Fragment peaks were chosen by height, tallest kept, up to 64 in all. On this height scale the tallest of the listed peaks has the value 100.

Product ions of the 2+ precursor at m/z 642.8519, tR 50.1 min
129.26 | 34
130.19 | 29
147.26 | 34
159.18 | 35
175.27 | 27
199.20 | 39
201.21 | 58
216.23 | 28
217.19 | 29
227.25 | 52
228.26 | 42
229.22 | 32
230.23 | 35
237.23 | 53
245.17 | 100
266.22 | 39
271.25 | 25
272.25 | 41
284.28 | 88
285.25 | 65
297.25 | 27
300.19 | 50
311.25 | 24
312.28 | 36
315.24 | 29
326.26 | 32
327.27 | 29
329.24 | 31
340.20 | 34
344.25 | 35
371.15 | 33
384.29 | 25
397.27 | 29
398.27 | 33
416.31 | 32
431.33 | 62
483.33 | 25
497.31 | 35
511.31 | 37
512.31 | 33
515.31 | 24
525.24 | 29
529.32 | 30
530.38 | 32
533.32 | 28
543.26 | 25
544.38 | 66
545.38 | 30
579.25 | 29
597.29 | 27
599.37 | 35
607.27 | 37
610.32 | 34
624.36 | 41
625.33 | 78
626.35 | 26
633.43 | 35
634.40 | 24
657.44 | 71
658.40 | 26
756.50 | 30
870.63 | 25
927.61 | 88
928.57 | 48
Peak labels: 147.26: y1 +K; 284.28: y2 +H; 431.33: y3 +F; 544.38: y4 +L; 657.44: y5 +I; 329.24: y5++; 756.50: y6 +V; 870.63: y7 +N; 927.61: y8 +G; 245.17: b2 +ED; 529.32: b5 +IGN; 266.22: y2-H2O; 340.20: b3-H2O; 397.27: b4-H2O; 511.31: b5-H2O; 610.32: b6-H2O; 217.19: a2; 545.38: y4 isotope; 658.40: y5 isotope; 928.57: y8 isotope
Proposed peptide: EDIGNVILFHK (prob. 0.99)
Mods: none | Intensity explained: 38% | Cleavages seen: 9 of 10 | Protein match: Endonuclease/exonuclease/phosphatase domain-containing protein (Tb09.160.2280, Q38FG5) | Position in protein: 228-238 | Species: Trypanosoma brucei | Precursor neutral mass: 1283.689 Da

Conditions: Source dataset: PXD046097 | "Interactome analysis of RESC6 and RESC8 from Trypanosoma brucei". Organism of origin: Trypanosoma brucei. Sample conditions: strain: procyclic form 29-13; material: mitochondrial extract; extract: streptavidin pulldown of biotinylated proteins; genotype: RESC6-TurboID, RESC14 RNAi. Proteins were digested with trypsin. The measurements used Orbitrap Fusion Lumos as the mass spectrometer and HCD for fragmentation. The fragment scans are low resolution (about ±0.5 m/z).